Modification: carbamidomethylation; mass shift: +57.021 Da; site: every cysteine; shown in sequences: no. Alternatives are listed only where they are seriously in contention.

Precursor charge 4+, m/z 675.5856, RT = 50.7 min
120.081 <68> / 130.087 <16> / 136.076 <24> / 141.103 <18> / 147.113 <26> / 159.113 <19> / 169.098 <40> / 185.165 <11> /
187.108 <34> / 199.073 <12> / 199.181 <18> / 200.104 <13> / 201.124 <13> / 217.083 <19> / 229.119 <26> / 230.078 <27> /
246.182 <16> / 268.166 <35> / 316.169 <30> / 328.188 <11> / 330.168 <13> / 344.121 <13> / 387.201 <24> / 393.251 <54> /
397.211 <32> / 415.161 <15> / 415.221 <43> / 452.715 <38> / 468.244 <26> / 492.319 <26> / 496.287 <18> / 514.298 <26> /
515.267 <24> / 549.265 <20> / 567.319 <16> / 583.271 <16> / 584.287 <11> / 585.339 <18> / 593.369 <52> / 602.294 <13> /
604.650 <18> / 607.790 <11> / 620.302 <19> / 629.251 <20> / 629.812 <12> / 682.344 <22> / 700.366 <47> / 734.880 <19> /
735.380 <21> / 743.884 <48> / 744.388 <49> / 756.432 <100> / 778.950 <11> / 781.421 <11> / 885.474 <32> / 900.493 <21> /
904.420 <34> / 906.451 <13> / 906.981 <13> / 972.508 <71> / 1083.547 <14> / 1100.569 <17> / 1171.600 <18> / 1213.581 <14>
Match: VSVEVADVNDNAPAFAQSEYTVFVK (99%)
Molecular formula: C121H183N29O41
Mass error: +0.2 ppm
Observed mass: 2698.313 Da
Order not shown by the fragments: V1-S2, V3-E4, V5-A12, P13-F15
Fragment matches:
120.081 <68> imm(F) / 130.087 <16> y1-NH3 / 136.076 <24> imm(Y) / 141.103 <18> ? / 147.113 <26> y1 / 159.113 <19> a2 / 169.098 <40> b2-H2O / 185.165 <11> ? /
187.108 <34> b2 / 199.073 <12> SE-H2O internal / 199.181 <18> ? / 200.104 <13> AQ internal / 201.124 <13> TV internal / 217.083 <19> SE internal / 229.119 <26> VE internal / 230.078 <27> ND internal /
246.182 <16> y2 / 268.166 <35> b3-H2O / 316.169 <30> PAF internal / 328.188 <11> VEV internal / 330.168 <13> ? / 344.121 <13> NDN internal / 387.201 <24> ? / 393.251 <54> y3 /
397.211 <32> b4-H2O / 415.161 <15> NDNA internal / 415.221 <43> b4 / 452.715 <38> ? / 468.244 <26> ? / 492.319 <26> y4 / 496.287 <18> ? / 514.298 <26> ? /
515.267 <24> PAFAQ internal / 549.265 <20> ? / 567.319 <16> b6-H2O / 583.271 <16> ? / 584.287 <11> ? / 585.339 <18> ? / 593.369 <52> y5 / 602.294 <13> PAFAQS internal /
604.650 <18> ? / 607.790 <11> ? / 620.302 <19> ? / 629.251 <20> ? / 629.812 <12> ? / 682.344 <22> b7-H2O / 700.366 <47> ? / 734.880 <19> y13-H2O(2+) /
735.380 <21> y13-H2O(2+)+i / 743.884 <48> y13(2+) / 744.388 <49> y13(2+)+i / 756.432 <100> y6 / 778.950 <11> ? / 781.421 <11> ? / 885.474 <32> y7 / 900.493 <21> ? /
904.420 <34> ? / 906.451 <13> ? / 906.981 <13> ? / 972.508 <71> y8 / 1083.547 <14> y9-NH3 / 1100.569 <17> y9 / 1171.600 <18> y10 / 1213.581 <14> b12

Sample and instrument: The sample material stems from Homo sapiens. Which fragmentation method? HCD.